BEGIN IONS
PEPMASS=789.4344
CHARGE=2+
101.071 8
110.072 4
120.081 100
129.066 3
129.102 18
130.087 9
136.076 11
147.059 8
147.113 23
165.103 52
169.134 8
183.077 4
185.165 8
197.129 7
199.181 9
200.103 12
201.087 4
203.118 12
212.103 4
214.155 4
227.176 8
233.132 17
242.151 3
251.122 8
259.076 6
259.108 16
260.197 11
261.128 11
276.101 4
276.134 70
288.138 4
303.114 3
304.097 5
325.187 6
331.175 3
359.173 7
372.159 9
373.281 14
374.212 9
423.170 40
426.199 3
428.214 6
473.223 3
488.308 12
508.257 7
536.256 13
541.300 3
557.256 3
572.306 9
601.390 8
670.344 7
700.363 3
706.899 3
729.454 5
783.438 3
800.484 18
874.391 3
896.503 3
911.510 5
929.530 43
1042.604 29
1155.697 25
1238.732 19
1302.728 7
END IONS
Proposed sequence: FQM(ox)LIEAQLDLLK
Certainty: 0.99
Competing matches: none
PTMs: oxidation on M3; Molecular formula: C72H120N16O21S; Mass error: +0.5 ppm; Explained intensity: 75%; Bonds covered: 11 of 12; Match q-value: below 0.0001; Species: Bacillus subtilis; Measured neutral mass: 1576.854 Da; Stretches of unproven order: F1-Q2
Explained peaks:
147.113  y1
260.197  y2
373.281  y3
488.308  y4
601.390  y5
729.454  y6
800.484  y7
929.530  y8
1042.604  y9
1155.697  y10
1302.728  y11
276.134  b2
423.170  b3
536.256  b4
129.102  y1-H2O
130.087  y1-NH3
911.510  y8-H2O
1238.732  y11-CH4SO
706.899  y12-H2O^2+
259.108  b2-NH3
359.173  b3-CH4SO
508.257  a4
183.077  int(EA-H2O)
199.181  int(LI-CO)
200.103  int(AQ)
201.087  int(EA)
214.155  int(QL-CO)
227.176  int(LI)
233.132  int(M(ox)L-CO)
242.151  int(QL)
261.128  int(M(ox)L)
276.101  int(QM(ox))
374.212  int(M(ox)LI)
428.214  int(AQLD)
101.071  imm(Q)
120.081  imm(F)

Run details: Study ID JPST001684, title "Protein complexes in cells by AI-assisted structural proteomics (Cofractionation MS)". Organism(s): Bacillus subtilis subsp. subtilis str. 168. Recorded for this sample: strain: 168. Protease: trypsin. The instrument used was Q Exactive.